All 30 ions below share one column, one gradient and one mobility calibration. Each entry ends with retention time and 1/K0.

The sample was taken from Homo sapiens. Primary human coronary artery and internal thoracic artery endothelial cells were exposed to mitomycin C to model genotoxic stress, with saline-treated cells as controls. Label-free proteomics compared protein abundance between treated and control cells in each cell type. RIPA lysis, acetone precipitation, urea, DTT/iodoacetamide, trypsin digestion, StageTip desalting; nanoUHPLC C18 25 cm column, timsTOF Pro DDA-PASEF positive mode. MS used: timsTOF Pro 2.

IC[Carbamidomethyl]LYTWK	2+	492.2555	33.8	0.824
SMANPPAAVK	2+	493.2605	11.9	0.833
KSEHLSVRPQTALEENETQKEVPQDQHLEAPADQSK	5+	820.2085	19.3	1.031
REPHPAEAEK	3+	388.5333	5.2	0.779
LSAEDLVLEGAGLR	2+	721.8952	50.8	1.013
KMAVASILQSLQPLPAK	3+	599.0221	53.6	0.849
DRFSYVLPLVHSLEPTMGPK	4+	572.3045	54.6	0.822
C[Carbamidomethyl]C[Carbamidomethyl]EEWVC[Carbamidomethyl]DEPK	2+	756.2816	18.4	1.053
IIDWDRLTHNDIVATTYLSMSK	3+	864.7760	54.2	1.018
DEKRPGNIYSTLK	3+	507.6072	14.9	0.768
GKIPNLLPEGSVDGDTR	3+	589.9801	32.4	0.860
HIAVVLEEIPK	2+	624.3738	34.6	0.998
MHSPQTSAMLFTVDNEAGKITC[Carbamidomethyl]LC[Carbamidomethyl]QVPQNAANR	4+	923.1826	47.4	1.111
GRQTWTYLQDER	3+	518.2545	20.0	0.787
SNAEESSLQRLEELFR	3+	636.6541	55.0	0.847
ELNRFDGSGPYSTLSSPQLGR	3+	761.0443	32.8	0.908
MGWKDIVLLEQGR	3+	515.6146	47.7	0.784
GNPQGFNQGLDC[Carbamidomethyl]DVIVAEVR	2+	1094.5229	43.2	1.210
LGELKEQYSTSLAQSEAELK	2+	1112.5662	31.2	1.275
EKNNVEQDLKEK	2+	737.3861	7.2	1.004
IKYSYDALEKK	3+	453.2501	14.6	0.758
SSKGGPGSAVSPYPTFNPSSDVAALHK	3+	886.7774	33.5	1.035
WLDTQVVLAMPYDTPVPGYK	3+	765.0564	58.8	1.042
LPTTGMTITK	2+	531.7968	21.8	0.873
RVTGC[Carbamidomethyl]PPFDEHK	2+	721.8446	10.2	0.977
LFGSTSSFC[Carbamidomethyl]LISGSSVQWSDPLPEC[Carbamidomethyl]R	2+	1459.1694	59.0	1.412
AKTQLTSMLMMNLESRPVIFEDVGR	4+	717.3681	57.1	0.954
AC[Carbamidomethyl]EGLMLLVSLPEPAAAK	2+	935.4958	59.7	1.233
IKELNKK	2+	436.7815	2.8	0.774
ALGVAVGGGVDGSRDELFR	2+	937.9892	36.3	1.253